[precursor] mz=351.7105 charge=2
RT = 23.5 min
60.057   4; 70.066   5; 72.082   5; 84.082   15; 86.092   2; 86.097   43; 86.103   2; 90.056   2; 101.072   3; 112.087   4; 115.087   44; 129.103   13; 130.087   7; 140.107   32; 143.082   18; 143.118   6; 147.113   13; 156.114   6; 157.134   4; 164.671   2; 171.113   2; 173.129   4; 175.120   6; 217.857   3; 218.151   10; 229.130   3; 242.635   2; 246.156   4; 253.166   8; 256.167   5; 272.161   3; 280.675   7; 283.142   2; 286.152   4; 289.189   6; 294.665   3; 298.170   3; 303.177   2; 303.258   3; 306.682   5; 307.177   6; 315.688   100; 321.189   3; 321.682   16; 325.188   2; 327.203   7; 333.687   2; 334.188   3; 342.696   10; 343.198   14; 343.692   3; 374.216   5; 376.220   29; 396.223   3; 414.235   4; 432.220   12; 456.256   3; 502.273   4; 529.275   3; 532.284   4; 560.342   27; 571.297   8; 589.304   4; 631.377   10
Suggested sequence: AAK[+56.0262]SAAK
Confidence in the match: strong
Formula: C30H55N9O10
Precursor mass error: -1.1 ppm
Share of listed intensity explained: 38%
Backbone bonds with an ion: 6 of 6
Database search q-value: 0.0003
Precursor neutral mass: 701.406 Da
Residues the ladder does not order: none
Matched peaks:
147.113 y_1+
218.151 y_2+
289.189 y_3+
376.220 y_4+
560.342 y_5+
280.675 y_5++
631.377 y_6+
143.082 b_2+
327.203 b_3+
414.235 b_4+
129.103 y_1-H2O+
130.087 y_1-NH3+
272.161 y_3-NH3+
396.223 b_4-H2O+
115.087 a_2+
343.198 precursor-NH3++
84.082 imm(K-NH3)

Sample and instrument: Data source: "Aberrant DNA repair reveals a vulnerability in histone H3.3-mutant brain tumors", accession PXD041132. The sample derives from Homo sapiens. Conditions of this sample: strain: U2OS; material: cells (histone gel bands from total extract). The proteins had been digested by trypsin. The measurements used Q Exactive HF as the mass spectrometer and HCD for fragmentation.